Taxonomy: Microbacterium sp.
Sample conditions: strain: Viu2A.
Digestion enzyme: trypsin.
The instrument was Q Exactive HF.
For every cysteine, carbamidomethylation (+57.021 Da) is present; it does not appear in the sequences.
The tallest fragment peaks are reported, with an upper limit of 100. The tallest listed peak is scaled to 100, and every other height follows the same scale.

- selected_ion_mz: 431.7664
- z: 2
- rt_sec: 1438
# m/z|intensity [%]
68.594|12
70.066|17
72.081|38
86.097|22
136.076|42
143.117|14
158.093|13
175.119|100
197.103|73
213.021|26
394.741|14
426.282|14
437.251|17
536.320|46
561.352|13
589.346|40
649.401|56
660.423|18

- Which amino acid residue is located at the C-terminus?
  Arginine, R.

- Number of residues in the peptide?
  Peptide length = 7 residues.

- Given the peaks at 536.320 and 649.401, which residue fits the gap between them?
  Spacing 113.081 -> leucine or isoleucine (L/I), residue mass 113.084.

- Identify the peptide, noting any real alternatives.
  GRIVYVR [0.99]

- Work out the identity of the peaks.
  72.081 = V immonium, 86.097 = L/I immonium, 136.076 = Y immonium, 158.093 = y_1-NH3, 175.119 = y_1, 197.103 = b_2-NH3, 394.741 = y_6-NH3++, 426.282 = b_4, 437.251 = y_3, 536.320 = y_4, 561.352 = a_5, 589.346 = b_5, 649.401 = y_5